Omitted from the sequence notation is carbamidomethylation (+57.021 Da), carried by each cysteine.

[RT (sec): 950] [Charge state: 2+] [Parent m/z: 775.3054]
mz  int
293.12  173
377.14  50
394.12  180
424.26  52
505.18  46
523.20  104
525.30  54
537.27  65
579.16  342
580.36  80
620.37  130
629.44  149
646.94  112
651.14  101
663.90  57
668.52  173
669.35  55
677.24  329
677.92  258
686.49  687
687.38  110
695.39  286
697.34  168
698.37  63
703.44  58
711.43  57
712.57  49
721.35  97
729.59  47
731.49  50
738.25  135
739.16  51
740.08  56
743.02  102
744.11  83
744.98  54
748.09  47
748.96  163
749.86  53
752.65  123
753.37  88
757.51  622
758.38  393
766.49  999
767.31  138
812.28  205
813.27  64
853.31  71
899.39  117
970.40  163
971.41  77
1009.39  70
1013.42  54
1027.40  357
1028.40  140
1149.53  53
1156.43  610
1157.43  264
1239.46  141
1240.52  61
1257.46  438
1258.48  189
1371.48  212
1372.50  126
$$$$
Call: SGAAHLCDSQETNC 0.99
PTMs: only the fixed ones
Calculated monoisotopic mass: 1548.5933 Da
Precursor mass error: +1.9 ppm
Matched intensity: 61%
Cleavages seen: 10 of 13
Observed mass: 1548.596 Da
Cleavage: one end was not made by the enzyme
Residues whose order the peaks leave open: S1-G2, A3-H5
Annotation:
293.12	y2
394.12	y3
523.20	y4
651.14	y5
738.25	y6
853.31	y7
1013.42	y8
703.44	y12++
424.26	b5
537.27	b6
697.34	b7
812.28	b8
899.39	b9
1027.40	b10
1156.43	b11
579.16	b11++
1257.46	b12
629.44	b12++
1371.48	b13
686.49	b13++
377.14	y3-NH3
505.18	y4-H2O
1009.39	b10-H2O
1239.46	b12-H2O
766.49	p-H2O++
698.37	b7 13C
739.16	y6 13C
813.27	b8 13C
1028.40	b10 13C
1157.43	b11 13C
1258.48	b12 13C
1372.50	b13 13C

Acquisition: The sample: run type: standard; material: synthetic tryptic peptide pool. Peptides were fragmented with CID and the spectra were recorded on Orbitrap Fusion ETD. MS2 resolution: low (0.5 m/z tolerance). The peptides are synthetic standards.